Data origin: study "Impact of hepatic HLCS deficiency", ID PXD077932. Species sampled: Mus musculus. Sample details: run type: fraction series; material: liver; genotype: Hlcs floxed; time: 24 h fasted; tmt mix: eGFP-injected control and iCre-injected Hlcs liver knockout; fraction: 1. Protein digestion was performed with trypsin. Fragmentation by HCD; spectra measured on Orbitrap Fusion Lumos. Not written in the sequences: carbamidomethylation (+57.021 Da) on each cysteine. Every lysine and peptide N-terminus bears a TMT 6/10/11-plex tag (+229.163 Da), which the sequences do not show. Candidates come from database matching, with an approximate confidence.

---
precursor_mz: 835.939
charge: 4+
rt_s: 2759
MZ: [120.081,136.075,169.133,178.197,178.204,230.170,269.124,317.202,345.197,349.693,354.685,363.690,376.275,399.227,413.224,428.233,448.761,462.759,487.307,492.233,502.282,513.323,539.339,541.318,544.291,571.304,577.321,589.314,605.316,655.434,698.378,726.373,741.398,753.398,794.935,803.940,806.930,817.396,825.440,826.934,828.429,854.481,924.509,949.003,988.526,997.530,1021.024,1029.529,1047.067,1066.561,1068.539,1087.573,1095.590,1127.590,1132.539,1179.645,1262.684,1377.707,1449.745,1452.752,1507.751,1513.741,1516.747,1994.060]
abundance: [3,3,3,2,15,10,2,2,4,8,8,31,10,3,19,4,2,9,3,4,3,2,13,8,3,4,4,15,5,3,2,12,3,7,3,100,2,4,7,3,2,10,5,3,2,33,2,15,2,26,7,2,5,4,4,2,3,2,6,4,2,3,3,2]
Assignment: SNASHVVYPVPGNLEEEEWVRPVM(+15.99)K (90%)
Modifications: oxidation on M24
Chemical formula: C144[13C]8H236N36[15N]2O44S
Calculated monoisotopic mass: 3339.7327 Da
Bonds covered: 9 of 24
Measured neutral mass: 3339.727 Da
Order taken from the database: N2-A3, P9-V10, P11-M24
Fragment ions: 376.28 -> y1 | 1029.53 -> y15²⁺ | 1127.59 -> y17²⁺ | 317.20 -> b1 | 502.28 -> b3 | 589.31 -> b4 | 726.37 -> b5 | 363.69 -> b5²⁺ | 825.44 -> b6 | 413.22 -> b6²⁺ | 924.51 -> b7 | 462.76 -> b7²⁺ | 1087.57 -> b8 | 544.29 -> b8²⁺ | 655.43 -> y4-CH4SO | 1994.06 -> y15-CH4SO | 997.53 -> y15-CH4SO²⁺ | 1021.02 -> y15-NH3²⁺ | 1095.59 -> y17-CH4SO²⁺ | 571.30 -> b4-H2O | 354.69 -> b5-H2O²⁺ | 698.38 -> a5 | 269.12 -> int. PGN | 136.08 -> imm. Y | 230.17 -> tag ion